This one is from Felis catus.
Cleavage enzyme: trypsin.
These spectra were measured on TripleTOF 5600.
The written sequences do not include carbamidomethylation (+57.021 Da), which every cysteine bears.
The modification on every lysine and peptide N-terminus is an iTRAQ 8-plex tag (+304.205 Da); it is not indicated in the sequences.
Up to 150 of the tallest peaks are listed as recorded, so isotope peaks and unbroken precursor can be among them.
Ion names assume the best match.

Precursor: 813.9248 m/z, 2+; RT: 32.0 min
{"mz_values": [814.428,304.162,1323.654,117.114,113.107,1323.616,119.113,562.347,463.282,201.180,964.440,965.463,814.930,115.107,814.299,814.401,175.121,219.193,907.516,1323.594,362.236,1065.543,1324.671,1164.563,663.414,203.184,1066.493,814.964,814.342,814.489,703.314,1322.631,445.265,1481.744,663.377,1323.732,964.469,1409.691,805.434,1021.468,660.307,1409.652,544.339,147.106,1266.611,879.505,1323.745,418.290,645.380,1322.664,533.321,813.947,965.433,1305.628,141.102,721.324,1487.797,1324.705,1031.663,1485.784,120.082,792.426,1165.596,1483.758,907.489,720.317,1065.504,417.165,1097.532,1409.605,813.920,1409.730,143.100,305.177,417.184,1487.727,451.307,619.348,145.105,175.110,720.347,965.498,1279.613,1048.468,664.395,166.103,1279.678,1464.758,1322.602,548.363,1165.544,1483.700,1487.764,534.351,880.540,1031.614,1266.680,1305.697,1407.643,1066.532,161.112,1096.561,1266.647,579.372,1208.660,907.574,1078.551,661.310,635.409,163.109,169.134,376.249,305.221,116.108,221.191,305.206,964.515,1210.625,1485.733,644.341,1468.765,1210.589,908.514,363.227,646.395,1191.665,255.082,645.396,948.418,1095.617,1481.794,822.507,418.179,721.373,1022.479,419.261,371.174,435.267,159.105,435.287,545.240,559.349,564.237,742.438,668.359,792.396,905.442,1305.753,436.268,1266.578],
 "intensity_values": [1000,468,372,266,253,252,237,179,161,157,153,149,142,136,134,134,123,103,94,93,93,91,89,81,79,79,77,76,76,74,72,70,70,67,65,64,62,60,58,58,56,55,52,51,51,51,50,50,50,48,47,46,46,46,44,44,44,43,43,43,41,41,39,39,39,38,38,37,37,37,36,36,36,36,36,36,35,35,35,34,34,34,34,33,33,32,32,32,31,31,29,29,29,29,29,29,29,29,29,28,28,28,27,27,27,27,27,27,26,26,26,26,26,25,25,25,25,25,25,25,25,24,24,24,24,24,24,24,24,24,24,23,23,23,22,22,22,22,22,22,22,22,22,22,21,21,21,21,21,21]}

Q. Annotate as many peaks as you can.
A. 304.162: y2 | 117.114: tag reporter | 113.107: tag reporter | 119.113: tag reporter | 562.347: b3 | 463.282: b2 | 964.440: y8 | 115.107: tag reporter | 175.121: y1 | 907.516: b6 | 362.236: b1 | 1164.563: y10 | 703.314: y6-NH3 | 445.265: b2-H2O | 544.339: b3-H2O | 645.380: b4-H2O | 720.317: y6 | 1065.504: y9 | 813.920: precursor^2 | 1048.468: y9-NH3 | 534.351: a3 | 1305.697: b10-H2O | 1208.660: b9 | 116.108: tag reporter | 908.514: b6 M+1 | 435.287: a2 | 742.438: b5-H2O

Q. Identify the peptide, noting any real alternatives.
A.
- GTVTPFPGFDER [high]